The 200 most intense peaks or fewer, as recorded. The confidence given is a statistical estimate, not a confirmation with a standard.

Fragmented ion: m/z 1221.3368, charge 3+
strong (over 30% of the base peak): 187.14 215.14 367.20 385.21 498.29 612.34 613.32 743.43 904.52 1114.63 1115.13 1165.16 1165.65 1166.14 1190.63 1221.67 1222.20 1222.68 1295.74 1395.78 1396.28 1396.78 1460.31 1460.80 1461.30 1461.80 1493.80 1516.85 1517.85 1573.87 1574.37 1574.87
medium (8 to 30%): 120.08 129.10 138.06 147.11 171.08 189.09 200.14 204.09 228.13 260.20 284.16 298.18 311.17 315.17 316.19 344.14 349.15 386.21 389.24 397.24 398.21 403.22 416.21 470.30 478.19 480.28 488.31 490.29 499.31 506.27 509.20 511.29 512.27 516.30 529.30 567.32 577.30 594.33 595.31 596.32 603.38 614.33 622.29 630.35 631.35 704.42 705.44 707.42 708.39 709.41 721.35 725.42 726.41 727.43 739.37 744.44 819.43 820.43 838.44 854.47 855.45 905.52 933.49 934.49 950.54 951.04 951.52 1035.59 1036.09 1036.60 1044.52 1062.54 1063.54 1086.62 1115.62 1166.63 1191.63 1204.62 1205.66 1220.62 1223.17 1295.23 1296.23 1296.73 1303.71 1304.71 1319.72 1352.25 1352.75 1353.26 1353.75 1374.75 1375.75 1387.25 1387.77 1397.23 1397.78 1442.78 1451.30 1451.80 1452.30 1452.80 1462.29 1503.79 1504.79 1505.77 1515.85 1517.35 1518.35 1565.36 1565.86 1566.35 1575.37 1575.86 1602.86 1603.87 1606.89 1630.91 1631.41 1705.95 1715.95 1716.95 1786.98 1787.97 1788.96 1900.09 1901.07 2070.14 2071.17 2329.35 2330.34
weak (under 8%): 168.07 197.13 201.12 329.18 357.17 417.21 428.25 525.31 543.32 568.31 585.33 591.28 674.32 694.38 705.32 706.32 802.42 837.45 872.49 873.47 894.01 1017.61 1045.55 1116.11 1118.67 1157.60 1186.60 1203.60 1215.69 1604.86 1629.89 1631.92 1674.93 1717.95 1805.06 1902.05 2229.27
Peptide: TLTSLNIESNFITGTGILALVEALKENDTLTEIK (very high, 99%)
Mods: none; Monoisotopic mass: 3660.9713 Da; Share of listed intensity explained: 51%; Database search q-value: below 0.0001; Taxon: Homo sapiens
Ion assignments:
  215.14 b2
  1396.28 y26²⁺ iso1
  1165.65 y22²⁺ iso1
  1165.16 y22²⁺
  1396.78 y26²⁺ iso2
  385.21 b4-H2O
  1574.37 y29²⁺ iso1
  187.14 a2
  1574.87 y29²⁺ iso2
  1395.78 y26²⁺
  498.29 b5-H2O
  1166.14 y22²⁺ iso2
  613.32 b6-NH3
  743.43 b7
  612.34 b6-H2O
  1295.74 y24²⁺ iso1
  1115.13 y21²⁺ iso1
  1190.63 y10
  1114.63 y21²⁺
  1573.87 y29²⁺
  1352.75 y25²⁺ iso1
  1503.79 y13
  630.35 b6
  1062.54 y9
  704.42 y6
  1575.37 y29²⁺ iso3
  416.21 internal-TSLN
  1602.86 y14
  260.20 y2
  1296.23 y24²⁺ iso2
  316.19 b3
  228.13 internal-LN
  725.42 b7-H2O
  1295.23 y24²⁺
  1504.79 y13 iso1
  490.29 y4
  1715.95 y15
  726.41 b7-NH3
  1603.87 y14 iso1
  1374.75 y12
  1786.98 y16
  403.22 b4
  1787.97 y16 iso1
  933.49 y8
  1353.26 y25²⁺ iso2
  1716.95 y15 iso1
  1352.25 y25²⁺
  1303.71 y11
  315.17 internal-SLN
  1191.63 y10 iso1
  516.30 b5
  744.44 b7 iso1
  1063.54 y9 iso1
  488.31 a5
  631.35 b6 iso1
  1375.75 y12 iso1
  1036.09 y19²⁺ iso1
  1035.59 y19²⁺
  147.11 y1
  298.18 b3-H2O
  1296.73 y24²⁺ iso3
  478.19 internal-ESNF
  120.08 imm F
  389.24 y3
  386.21 b4-H2O iso1
  1304.71 y11 iso1
  171.08 internal-TS-H2O
  855.45 b8-NH3
  189.09 internal-TS
  950.54 y17²⁺
  200.14 internal-LN-CO
  854.47 b8-H2O
  1387.25 y26-NH3²⁺
  603.38 y5
  1788.96 y16 iso2
  1353.75 y25²⁺ iso3
  129.10 y1-H2O
  1044.52 y9-H2O
  1036.60 y19²⁺ iso2
  951.04 y17²⁺ iso1
  934.49 y8 iso1
  428.25 internal-SLNI
  1717.95 y15 iso2
  197.13 b2-H2O
  201.12 internal-SL
  1203.60 b11-NH3
  417.21 internal-TSLN iso1
  329.18 internal-GTGI
  802.42 y7-NH3

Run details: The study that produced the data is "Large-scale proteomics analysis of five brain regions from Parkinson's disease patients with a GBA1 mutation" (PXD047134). The sample comes from Homo sapiens. Experimental condition: material: brain tissue; clinical group: idiopathic Parkinson's disease. Proteins were digested with trypsin. Instrument = Q Exactive HF; fragmentation = HCD.